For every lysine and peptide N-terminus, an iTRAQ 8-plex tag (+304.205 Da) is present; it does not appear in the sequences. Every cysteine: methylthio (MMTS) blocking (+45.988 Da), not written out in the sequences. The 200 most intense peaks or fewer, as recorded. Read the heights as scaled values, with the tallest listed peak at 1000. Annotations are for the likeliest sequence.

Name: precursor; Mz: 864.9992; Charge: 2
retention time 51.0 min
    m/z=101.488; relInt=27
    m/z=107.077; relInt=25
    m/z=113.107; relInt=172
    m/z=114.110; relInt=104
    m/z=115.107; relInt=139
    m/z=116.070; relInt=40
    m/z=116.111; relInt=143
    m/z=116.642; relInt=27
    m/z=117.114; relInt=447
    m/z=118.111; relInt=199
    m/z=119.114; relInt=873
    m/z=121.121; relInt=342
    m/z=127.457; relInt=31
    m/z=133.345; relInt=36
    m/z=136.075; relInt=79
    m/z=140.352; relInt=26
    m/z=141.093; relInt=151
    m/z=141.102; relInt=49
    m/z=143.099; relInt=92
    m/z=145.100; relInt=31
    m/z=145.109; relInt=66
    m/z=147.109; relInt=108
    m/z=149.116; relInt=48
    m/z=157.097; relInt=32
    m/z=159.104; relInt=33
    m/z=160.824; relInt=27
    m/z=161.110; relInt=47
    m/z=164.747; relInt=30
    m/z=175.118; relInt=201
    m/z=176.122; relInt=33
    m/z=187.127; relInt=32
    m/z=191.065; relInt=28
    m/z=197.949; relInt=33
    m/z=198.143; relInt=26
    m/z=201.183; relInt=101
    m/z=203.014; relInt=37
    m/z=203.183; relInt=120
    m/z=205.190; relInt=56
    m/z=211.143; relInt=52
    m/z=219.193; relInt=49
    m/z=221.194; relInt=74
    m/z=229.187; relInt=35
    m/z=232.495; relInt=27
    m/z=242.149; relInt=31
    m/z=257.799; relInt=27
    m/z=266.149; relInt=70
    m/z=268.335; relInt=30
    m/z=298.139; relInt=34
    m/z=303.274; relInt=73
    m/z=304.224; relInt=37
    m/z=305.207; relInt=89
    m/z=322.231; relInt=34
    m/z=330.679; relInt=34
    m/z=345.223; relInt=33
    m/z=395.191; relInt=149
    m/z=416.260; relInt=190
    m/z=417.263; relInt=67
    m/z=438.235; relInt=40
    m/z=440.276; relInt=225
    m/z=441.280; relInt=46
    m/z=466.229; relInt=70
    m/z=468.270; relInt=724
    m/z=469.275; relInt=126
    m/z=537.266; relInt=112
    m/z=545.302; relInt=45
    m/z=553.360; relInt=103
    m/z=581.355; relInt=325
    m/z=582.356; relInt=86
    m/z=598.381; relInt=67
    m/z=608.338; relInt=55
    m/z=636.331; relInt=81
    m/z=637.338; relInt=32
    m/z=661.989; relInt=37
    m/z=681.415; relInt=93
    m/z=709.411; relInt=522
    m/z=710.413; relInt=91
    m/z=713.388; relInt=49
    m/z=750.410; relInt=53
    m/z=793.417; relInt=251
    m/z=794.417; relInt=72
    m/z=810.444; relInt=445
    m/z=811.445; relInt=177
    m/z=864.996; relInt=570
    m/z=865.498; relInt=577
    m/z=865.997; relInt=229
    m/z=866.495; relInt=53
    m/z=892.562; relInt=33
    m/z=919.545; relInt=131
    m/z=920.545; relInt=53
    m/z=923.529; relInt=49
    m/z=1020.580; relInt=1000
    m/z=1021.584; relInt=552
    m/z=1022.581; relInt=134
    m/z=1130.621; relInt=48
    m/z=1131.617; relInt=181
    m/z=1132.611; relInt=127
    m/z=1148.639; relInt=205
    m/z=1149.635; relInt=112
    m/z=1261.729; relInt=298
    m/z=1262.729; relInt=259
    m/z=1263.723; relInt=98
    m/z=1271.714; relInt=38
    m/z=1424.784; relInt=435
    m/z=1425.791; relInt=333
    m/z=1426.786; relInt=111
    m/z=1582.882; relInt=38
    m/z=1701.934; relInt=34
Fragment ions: reporter = 113.11; reporter = 114.11; reporter = 115.11; reporter = 116.11; reporter = 117.11; reporter = 118.11; reporter = 119.11; reporter = 121.12; Imm-Y = 136.08; y(1) = 175.12; y(1) isotope = 176.12; internal PL = 211.14; internal LQ = 242.15; internal PPA = 266.15; internal PAE = 298.14; y(3) = 345.22; internal PPAE = 395.19; y(4) = 416.26; y(4) isotope = 417.26; a(1) = 440.28; a(1) isotope = 441.28; internal PPAEA = 466.23; b(1) = 468.27; b(1) isotope = 469.28; internal PPAEAA = 537.27; y(5) = 545.30; a(2) = 553.36; b(2) = 581.36; b(2) isotope = 582.36; a(3) = 681.42; b(3) = 709.41; b(3) isotope = 710.41; y(7) = 713.39; y(8)-17 = 793.42; y(8)-17 isotope = 794.42; y(8) = 810.44; y(8) isotope = 811.45; parent^2 = 865.00; parent^2 isotope = 865.50; parent^2 2nd isotope = 866.00; parent^2 3rd isotope = 866.50; b(5) = 919.55; b(5) isotope = 920.55; y(9) = 923.53; y(10) = 1020.58; y(10) isotope = 1021.58; y(10) 2nd isotope = 1022.58; y(11)-18 = 1130.62; y(11)-17 = 1131.62; y(11)-17 isotope = 1132.61; y(11) = 1148.64; y(11) isotope = 1149.64; y(12) = 1261.73; y(12) isotope = 1262.73; y(12) 2nd isotope = 1263.72
Top hit: YLQPLPPAEAAVR (0.99)
Modifications: only the fixed ones; Formula: C73[13C]7H129N20[15N]O21; Monoisotopic mass: 1727.9877 Da; Explained intensity: 78%; Bonds covered: 10 of 12; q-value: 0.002; Observed mass: 1727.984 Da; Residues the ladder does not order: P7-A8, A11-V12

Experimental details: The biological source of the sample is Triticum aestivum. The sample: strain: near-isogenic line pair qDSI.4B.1-8; material: flag leaf; time: 7 days after anthesis; fraction: 8. The protease here was trypsin. Acquisition instrument: Q Exactive HF.